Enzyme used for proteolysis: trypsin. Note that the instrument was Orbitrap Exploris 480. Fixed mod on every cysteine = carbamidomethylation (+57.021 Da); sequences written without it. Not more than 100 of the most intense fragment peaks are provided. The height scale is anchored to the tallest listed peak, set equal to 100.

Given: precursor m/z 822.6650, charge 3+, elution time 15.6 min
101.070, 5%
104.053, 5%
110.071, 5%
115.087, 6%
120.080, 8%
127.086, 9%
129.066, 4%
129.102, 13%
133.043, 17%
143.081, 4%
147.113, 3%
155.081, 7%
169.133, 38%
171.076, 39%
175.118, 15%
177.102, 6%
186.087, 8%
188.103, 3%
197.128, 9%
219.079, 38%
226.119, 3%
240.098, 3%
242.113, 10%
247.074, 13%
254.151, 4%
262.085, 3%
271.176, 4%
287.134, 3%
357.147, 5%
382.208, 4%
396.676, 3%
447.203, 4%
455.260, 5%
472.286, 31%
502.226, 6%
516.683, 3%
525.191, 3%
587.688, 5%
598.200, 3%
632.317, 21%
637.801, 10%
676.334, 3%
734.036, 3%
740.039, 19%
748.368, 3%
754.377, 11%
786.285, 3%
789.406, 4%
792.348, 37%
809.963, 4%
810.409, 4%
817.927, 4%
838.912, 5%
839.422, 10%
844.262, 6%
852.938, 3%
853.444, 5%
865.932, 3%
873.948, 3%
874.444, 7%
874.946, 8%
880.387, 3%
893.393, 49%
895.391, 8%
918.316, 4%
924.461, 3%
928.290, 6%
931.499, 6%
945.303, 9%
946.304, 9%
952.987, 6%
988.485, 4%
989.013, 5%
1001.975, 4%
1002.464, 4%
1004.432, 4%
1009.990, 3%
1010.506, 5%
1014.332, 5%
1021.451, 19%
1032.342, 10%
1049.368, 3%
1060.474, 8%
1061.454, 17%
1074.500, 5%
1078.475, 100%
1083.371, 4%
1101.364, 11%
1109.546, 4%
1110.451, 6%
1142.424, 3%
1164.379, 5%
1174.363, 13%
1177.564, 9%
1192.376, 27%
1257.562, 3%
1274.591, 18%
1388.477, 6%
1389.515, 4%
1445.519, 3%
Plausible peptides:
1. DMGCDQHTSCPVGQTCCPSLR - 99%
Mods: only the fixed ones; Molecular formula: C94H152N32O36S5; Monoisotopic mass: 2464.9651 Da; Backbone bonds with an ion: 12 of 20; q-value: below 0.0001; Measured neutral mass: 2464.973 Da; Residues the ladder does not order: D1-M2, G3-Q6, T8-S9, P11-V12, P18-L20
Ion assignments:
Q immonium 101.070
M immonium 104.053
H immonium 110.071
C(cam) immonium 133.043
internal PV-28 169.133
y1 175.118
internal GQ 186.087
internal PV 197.128
a2 219.079
b2 247.074
internal PVG 254.151
internal TC 262.085
y2-17 271.176
internal GQT 287.134
internal PVGQ 382.208
y6^2 396.676
y7^2 447.203
y4-17 455.260
y4 472.286
y8-18^2 502.226
b9^2 516.683
b10-18^2 587.688
y5 632.317
y11^2 637.801
y6 792.348
b7 844.262
y15^2 880.387
y7 893.393
b8-17 928.290
y8-17 1004.432
b9-18 1014.332
y8 1021.451
b9 1032.342
y9-18 1060.474
y9-17 1061.454
y9 1078.475
y19^2 1110.451
a10 1164.379
b10-18 1174.363
b10 1192.376
y11-17 1257.562
y11 1274.591
b13 1445.519